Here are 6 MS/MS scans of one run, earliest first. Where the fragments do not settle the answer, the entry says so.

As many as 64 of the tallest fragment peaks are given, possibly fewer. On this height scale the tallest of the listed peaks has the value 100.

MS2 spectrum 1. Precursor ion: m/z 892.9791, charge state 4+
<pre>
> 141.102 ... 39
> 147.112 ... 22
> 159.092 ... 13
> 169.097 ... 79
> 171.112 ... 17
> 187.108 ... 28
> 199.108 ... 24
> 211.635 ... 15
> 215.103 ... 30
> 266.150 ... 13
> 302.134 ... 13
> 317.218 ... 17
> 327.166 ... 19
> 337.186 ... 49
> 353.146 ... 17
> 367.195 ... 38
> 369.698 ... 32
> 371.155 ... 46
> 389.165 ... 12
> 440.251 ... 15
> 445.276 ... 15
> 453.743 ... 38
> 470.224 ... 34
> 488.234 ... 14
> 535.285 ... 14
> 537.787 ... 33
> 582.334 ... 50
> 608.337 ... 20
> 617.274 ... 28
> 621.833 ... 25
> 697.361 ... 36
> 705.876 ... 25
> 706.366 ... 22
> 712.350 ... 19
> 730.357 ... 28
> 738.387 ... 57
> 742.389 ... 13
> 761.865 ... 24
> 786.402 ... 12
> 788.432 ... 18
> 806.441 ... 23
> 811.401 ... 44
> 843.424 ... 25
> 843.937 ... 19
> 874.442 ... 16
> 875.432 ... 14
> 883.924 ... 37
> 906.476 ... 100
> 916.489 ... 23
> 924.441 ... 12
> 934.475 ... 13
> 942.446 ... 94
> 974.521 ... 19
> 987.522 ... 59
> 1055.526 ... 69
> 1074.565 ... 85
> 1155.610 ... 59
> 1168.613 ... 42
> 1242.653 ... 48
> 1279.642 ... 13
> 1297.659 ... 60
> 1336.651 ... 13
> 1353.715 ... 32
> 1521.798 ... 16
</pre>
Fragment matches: y8 738.387, y8(2+) 369.698, y10 906.476, y10(2+) 453.743, y12 1074.565, y12(2+) 537.787, y14 1242.653, y14(2+) 621.833, y16(2+) 705.876, b2 169.097, b9 788.432, b10 916.489, b11 987.522, b13 1155.610, b15 1353.715, b17 1521.798, y16-17(2+) 697.361, a2 141.102, internal PT-28 171.112, internal PT 199.108, internal PAP 266.150, internal PTQ 327.166, internal APAP 337.186, internal PAPT 367.195, internal PTQL 440.251, internal PAPTPA 535.285, internal PAPTQL 608.337, y16(2+) iso1 706.366
Candidate: APLPPSGPAQAPAPTPAPTQLPTPAPAPAPAPASGPGPR, fairly confident, 90%
Probably co-isolated: DVSSVELLMNNHQGIK, charge 2, m/z 892.46; its peaks: y1 147.112, b2 215.103, b3 302.134, y3 317.218, b4 389.165, y4 445.276, b5 488.234, y5 582.334, b6 617.274, b7 730.357

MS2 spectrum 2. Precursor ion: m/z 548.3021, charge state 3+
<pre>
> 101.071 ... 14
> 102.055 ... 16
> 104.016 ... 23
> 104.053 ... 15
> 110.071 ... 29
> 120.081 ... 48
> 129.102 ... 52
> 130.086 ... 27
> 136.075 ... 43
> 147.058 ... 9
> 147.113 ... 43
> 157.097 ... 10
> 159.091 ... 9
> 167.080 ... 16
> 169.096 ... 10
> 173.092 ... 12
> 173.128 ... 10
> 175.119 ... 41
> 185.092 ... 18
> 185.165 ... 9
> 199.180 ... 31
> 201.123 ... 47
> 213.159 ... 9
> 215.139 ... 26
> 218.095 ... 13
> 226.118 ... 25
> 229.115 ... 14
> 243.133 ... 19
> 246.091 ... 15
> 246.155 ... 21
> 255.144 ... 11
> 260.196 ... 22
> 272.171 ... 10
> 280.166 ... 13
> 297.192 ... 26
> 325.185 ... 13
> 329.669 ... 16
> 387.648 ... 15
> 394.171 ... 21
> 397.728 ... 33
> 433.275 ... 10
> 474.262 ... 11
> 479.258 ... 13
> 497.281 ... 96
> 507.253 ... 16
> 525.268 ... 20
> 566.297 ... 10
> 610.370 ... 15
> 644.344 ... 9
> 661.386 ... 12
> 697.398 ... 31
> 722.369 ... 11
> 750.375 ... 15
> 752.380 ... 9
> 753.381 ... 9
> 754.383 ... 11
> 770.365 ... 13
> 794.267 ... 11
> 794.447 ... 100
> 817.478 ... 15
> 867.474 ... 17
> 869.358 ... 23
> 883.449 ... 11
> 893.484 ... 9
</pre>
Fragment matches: y1 175.119, y2 272.171, y4 497.281, y5 610.370, y6 697.398, y7 794.447, y7(2+) 397.728, b6 525.268, b9 750.375, y2-17 255.144, b5-18 394.171, b6-18 507.253, a1 102.055, a2 173.092, internal AGP 226.118, internal GPGI 325.185, Q immonium 101.071
Candidate: EAGPGIPAGVPSLPQPR, confident, 99%

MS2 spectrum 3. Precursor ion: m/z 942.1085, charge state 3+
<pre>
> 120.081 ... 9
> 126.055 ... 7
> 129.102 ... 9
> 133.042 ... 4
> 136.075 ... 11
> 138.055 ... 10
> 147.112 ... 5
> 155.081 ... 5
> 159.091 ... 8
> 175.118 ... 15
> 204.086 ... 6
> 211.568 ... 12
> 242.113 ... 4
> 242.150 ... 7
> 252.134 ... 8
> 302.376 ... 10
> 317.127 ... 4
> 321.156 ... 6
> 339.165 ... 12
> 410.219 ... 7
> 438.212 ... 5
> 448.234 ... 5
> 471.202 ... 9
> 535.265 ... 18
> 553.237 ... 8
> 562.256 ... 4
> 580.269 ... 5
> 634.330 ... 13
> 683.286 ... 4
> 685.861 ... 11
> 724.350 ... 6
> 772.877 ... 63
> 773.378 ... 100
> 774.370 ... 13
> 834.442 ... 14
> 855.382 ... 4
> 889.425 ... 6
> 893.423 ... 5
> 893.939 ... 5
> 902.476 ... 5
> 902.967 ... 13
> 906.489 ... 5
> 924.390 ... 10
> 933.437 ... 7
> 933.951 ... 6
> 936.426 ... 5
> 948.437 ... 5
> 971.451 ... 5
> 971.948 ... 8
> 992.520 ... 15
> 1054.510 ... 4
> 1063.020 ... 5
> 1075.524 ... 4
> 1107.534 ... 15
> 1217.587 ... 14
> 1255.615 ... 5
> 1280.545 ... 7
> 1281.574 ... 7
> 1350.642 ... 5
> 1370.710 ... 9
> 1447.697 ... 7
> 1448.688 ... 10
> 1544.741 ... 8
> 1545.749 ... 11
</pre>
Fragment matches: y1 175.118, y3 448.234, y4 535.265, y5 634.330, y7 834.442, y9 992.520, y10 1107.534, y12 1350.642, y13 1447.697, y13(2+) 724.350, y14 1544.741, y14(2+) 772.877, y17(2+) 893.423, b3 317.127, b14 1280.545, y18-17(2+) 933.437, b5-18 471.202, b7-18 683.286, b10-18 924.390, a2 129.102, precursor-17(3+) 936.426, internal PGS 242.113, internal PPG 252.134, internal PGSP 339.165, internal PPGW 438.212, internal PPGWD 553.237, C(cam) immonium 133.042, W immonium 159.091, y14(2+) iso1 773.378, y17(2+) iso1 893.939, y18-17(2+) iso1 933.951, y13 iso1 1448.688, y14 iso1 1545.749
Candidate: VGC(cam)ATPDPGSPPGSPPGWDSASLVSC(cam)LR, fairly confident, 90%

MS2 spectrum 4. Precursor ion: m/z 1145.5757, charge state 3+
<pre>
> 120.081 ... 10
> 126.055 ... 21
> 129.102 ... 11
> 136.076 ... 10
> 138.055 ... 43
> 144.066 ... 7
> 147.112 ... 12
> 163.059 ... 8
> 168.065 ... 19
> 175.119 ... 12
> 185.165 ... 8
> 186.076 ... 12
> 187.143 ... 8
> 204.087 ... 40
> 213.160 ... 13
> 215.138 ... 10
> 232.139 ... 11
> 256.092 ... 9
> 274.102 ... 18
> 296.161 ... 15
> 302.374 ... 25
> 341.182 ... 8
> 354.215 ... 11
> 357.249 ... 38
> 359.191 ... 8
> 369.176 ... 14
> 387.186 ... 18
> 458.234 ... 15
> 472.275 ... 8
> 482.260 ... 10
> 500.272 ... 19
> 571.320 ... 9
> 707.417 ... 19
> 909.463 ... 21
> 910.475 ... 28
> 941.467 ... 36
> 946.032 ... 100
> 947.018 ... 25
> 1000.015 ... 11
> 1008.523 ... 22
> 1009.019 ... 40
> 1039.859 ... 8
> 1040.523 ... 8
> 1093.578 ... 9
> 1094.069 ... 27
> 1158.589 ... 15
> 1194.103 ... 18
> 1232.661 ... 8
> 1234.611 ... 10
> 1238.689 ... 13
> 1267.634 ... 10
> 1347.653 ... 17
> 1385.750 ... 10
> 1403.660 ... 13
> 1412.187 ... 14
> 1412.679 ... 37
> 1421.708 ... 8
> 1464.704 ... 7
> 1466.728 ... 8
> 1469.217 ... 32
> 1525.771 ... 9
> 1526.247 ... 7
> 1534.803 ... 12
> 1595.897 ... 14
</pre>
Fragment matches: y1 175.119, y2 232.139, y4 458.234, y5 571.320, y9 941.467, y16(2+) 909.463, y18(2+) 1008.523, y20(2+) 1093.578, b3 274.102, b4 387.186, b5 500.272, y18-17(2+) 1000.015, b3-18 256.092, b4-18 369.176, b5-18 482.260, a4 359.191, a5 472.275, internal PTP 296.161, F immonium 120.081, y18(2+) iso1 1009.019
Candidate: GDTLLLEC(cam)FAEGLPTPHIQWSKPGSELPEGR, fairly confident, 90%

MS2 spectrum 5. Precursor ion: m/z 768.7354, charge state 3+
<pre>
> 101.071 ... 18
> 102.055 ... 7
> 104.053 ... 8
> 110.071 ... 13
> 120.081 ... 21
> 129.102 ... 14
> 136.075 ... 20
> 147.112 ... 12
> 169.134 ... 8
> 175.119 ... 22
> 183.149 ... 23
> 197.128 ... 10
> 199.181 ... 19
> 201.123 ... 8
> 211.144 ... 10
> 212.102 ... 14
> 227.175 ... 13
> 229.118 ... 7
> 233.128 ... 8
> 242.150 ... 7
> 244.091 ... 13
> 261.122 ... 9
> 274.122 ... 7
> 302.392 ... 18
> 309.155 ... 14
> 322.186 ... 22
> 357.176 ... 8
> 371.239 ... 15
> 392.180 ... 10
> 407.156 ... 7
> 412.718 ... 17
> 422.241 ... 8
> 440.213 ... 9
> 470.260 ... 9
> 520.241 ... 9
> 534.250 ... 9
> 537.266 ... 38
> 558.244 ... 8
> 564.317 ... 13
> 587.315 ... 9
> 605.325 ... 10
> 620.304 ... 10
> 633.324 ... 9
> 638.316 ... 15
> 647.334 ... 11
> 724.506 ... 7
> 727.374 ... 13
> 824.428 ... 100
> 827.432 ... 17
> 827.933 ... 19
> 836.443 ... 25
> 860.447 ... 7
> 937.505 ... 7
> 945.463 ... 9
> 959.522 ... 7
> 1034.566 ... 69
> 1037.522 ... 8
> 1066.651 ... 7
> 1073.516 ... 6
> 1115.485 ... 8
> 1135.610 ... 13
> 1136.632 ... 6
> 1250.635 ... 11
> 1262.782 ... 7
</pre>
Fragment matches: y1 175.119, y2 322.186, y4 564.317, y5 727.374, y6 824.428, y6(2+) 412.718, y7 937.505, y8 1034.566, y9 1135.610, y10 1250.635, y14(2+) 836.443, b2 227.175, b4 470.260, b5 633.324, b7 827.432, y14-17(2+) 827.933, b9-17 1037.522, a2 199.181, a5 605.325, internal PL-28 183.149, internal LD-28 201.123, internal PL 211.144, internal PN 212.102, internal LD 229.118, internal YP-28 233.128, internal LQ 242.150, internal QD 244.091, internal YP 261.122, internal PPN 309.155, internal LQD 357.176, internal QDY 407.156, internal PPNL 422.241, internal PNLD 440.213, internal LQDY 520.241, internal PPNLD 537.266, internal PPNLDT 638.316, Q immonium 101.071, E immonium 102.055, F immonium 120.081, Y immonium 136.075, y9 iso1 1136.632
Candidate: LLQDYPPNLDTPLPYLEFR, confident, 99%

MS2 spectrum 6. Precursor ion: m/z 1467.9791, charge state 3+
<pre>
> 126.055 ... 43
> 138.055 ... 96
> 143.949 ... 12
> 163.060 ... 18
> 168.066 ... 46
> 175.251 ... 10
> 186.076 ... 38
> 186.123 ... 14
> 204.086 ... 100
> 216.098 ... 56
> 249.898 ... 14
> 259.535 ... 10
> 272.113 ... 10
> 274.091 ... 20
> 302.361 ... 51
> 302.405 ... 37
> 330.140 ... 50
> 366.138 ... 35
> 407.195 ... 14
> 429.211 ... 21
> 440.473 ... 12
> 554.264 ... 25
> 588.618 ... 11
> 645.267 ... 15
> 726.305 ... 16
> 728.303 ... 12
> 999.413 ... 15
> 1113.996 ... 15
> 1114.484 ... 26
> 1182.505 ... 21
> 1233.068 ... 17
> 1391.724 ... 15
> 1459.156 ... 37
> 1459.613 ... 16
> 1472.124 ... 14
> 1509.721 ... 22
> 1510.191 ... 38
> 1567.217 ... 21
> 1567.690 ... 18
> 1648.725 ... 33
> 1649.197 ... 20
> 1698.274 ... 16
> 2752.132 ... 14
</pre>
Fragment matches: y3 407.195, y4 554.264, y6 726.305, y8 999.413, y20(2+) 1113.996, y21(2+) 1182.505, b2 216.098, b3 330.140, b4 429.211, b6-18 645.267, y20(2+) iso1 1114.484
Candidate: SQNVSM(ox)ESEVYDTPENIVHGSGSQLFDHVAEC(cam)LGDFMEK, tentative, 60%; else none of these, tentative, 40%

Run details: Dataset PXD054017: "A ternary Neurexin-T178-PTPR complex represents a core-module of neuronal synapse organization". The study covers Mus musculus and Rattus norvegicus. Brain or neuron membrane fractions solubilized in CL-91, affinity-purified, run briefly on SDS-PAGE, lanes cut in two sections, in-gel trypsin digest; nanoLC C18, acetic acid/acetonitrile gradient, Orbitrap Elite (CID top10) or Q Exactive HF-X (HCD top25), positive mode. Sample details: material: brain membrane fraction; treatment: none (input membranes); method: Q Exactive HF-X, HCD top25. Cleaved with trypsin. The method of fragmentation was HCD.